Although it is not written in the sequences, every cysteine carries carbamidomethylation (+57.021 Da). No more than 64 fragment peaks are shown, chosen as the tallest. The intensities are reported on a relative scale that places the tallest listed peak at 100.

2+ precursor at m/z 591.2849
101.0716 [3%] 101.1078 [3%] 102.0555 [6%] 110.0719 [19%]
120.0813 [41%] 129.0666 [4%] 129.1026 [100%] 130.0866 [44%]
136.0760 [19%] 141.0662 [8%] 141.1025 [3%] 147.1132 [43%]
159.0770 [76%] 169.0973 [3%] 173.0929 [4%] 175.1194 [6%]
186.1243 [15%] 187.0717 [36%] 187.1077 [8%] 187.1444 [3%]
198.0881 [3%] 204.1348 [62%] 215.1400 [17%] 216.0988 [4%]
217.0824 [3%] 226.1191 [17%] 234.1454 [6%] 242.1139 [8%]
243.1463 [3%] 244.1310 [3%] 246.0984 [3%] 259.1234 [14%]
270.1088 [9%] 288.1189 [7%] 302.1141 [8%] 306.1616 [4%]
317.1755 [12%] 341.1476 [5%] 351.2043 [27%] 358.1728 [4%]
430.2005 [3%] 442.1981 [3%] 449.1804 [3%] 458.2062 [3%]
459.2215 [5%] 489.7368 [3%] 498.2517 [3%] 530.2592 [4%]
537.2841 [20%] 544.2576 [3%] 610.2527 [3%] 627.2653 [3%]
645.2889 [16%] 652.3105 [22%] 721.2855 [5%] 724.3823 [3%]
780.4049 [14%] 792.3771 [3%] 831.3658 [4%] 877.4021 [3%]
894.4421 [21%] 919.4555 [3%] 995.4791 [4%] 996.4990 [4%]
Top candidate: DATNKDWFGK
Conf.: 99%
Modified residues: none; Calculated mass: 1180.5513 Da; Share of listed intensity explained: 75%; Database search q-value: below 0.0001; Measured neutral mass: 1180.555 Da; Residues whose order the peaks leave open: D1-A2
Peak labels: 101.1078 (imm K), 120.0813 (imm F), 129.1026 (y1-H2O), 130.0866 (y1-NH3), 147.1132 (y1), 159.0770 (a2), 173.0929 (int AT), 186.1243 (y2-H2O), 187.0717 (b2), 187.1077 (y2-NH3), 198.0881 (int TN-H2O), 204.1348 (y2), 216.0988 (int TN), 243.1463 (int NK), 244.1310 (int KD), 270.1088 (b3-H2O), 288.1189 (b3), 302.1141 (int DW), 351.2043 (y3), 358.1728 (int NKD), 449.1804 (int DWF), 459.2215 (int TNKD), 489.7368 (y8-NH3(2+)), 498.2517 (y8(2+)), 530.2592 (b5), 537.2841 (y4), 645.2889 (b6), 652.3105 (y5), 780.4049 (y6), 831.3658 (b7), 894.4421 (y7)

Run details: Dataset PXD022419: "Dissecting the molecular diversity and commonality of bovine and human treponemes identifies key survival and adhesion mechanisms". The sample: material: cell pellet. The digesting enzyme was trypsin. Which instrument? Q Exactive.